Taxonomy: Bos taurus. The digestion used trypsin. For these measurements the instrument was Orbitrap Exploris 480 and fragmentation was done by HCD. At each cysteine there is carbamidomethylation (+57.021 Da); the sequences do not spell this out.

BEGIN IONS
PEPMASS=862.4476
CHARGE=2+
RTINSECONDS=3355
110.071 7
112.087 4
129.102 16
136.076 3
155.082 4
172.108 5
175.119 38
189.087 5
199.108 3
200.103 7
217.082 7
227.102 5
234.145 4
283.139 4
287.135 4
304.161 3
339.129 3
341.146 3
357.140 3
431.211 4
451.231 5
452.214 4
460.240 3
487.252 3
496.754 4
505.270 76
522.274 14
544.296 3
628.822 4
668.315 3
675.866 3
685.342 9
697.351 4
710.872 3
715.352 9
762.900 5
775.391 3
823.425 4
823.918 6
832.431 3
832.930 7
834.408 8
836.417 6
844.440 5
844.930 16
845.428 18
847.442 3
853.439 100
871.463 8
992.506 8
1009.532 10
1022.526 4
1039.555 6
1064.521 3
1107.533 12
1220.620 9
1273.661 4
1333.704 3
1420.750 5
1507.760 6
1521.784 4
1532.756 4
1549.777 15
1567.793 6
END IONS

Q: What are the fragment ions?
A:
175.12 y1
304.16 y2
451.23 y3
685.34 y5
853.44 y7
1009.53 y8
505.27 y8(2+)
675.87 y11(2+)
762.90 y13(2+)
200.10 b2
287.14 b3
487.25 b5
871.46 b8
1039.56 b10
1273.66 b12
710.87 b13(2+)
1549.78 b14
775.39 b14(2+)
668.32 y5-NH3
992.51 y8-NH3
496.75 y8-NH3(2+)
1107.53 y9-NH3
1220.62 y10-NH3
1333.70 y11-NH3
1507.76 y13-NH3
357.14 b4-NH3
697.35 b7-H2O
1022.53 b10-NH3
628.82 b12-NH3(2+)
1532.76 b14-NH3
172.11 a2
1521.78 a14
110.07 H immonium
112.09 R-NH3 immonium

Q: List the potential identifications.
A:
#1 QASSLIDRPAPHFER, 0.99

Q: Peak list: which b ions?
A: b2, b3, b5, b8, b10, b12, b13 and b14.

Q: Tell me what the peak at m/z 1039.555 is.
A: m/z 1039.555 is labelled b10, which refers to the first 10 residues (QASSLIDRPA), charge 1+.

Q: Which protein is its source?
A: Protein 4.1 (EPB41L2, A0A3Q1LWK1), residues 515 to 529.